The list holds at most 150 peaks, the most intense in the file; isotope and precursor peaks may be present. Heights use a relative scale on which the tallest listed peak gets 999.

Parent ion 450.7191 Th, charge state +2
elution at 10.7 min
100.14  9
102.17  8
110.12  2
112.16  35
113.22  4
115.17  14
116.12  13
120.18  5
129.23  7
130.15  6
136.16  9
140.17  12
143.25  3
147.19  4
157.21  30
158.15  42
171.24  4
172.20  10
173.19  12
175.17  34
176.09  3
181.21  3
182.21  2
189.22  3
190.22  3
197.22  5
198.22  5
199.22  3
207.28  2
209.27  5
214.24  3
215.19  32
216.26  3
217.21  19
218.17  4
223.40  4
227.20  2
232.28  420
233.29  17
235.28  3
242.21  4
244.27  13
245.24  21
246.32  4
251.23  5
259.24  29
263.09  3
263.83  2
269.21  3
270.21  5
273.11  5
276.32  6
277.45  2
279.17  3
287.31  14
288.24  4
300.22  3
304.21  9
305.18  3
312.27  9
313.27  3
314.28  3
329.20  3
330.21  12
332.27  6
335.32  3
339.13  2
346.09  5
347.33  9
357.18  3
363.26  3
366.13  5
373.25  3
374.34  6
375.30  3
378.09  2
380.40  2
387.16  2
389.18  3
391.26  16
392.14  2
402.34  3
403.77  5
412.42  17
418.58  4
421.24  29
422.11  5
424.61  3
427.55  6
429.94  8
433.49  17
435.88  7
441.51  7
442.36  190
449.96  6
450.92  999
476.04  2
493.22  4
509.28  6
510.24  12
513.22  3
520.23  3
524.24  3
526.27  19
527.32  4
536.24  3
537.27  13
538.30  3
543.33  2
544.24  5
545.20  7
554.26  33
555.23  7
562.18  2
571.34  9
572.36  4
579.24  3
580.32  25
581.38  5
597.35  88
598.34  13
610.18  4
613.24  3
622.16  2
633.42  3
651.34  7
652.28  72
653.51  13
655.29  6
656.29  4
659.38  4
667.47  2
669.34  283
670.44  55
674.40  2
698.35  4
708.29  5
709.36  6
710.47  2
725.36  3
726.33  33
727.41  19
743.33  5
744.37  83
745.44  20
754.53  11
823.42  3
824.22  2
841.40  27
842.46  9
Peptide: RFSYDGR
Assignment confidence: near certain
PTMs: none | Molecular formula: C39H57N13O12 | Calculated monoisotopic mass: 899.4250 Da | Mass error: -1.5 ppm | Intensity explained: 41% | Cleavages seen: 6 of 6 | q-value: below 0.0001 | Source protein: Ubiquitin carboxyl-terminal hydrolase 8 (USP8, P40818)
Fragment assignments: 136.16 imm Y, 157.21 y1-H2O, 158.15 y1-NH3, 175.17 y1, 215.19 y2-NH3, 232.28 y2, 287.31 b2-NH3, 304.21 b2, 330.21 y3-NH3, 347.33 y3, 391.26 b3, 392.14 b3 isotope, 510.24 y4, 526.27 a4, 537.27 b4-NH3, 538.30 b4-NH3 isotope, 554.26 b4, 555.23 b4 isotope, 580.32 y5-NH3, 581.38 y5-NH3 isotope, 597.35 y5, 598.34 y5 isotope, 652.28 b5-NH3, 669.34 b5, 670.44 b5 isotope, 744.37 y6, 745.44 y6 isotope

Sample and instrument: Organisms in this study: Homo sapiens and Human coronavirus OC43. The study maps the subcellular location of human proteins by immuno-capture of organelles and subcellular structures from HEK293 cells carrying CRISPR-introduced endogenous tags, followed by mass spectrometry. It also profiles how protein localization changes after infection with coronavirus OC43. A centrifugation-based nuclear/organelle/cytosol fractionation complements the immunoprecipitations. Proteins were subjected to digestion with trypsin. Peptides were fragmented with HCD and the spectra were recorded on Orbitrap Fusion Lumos. The fragment scans are low resolution (about ±0.5 m/z).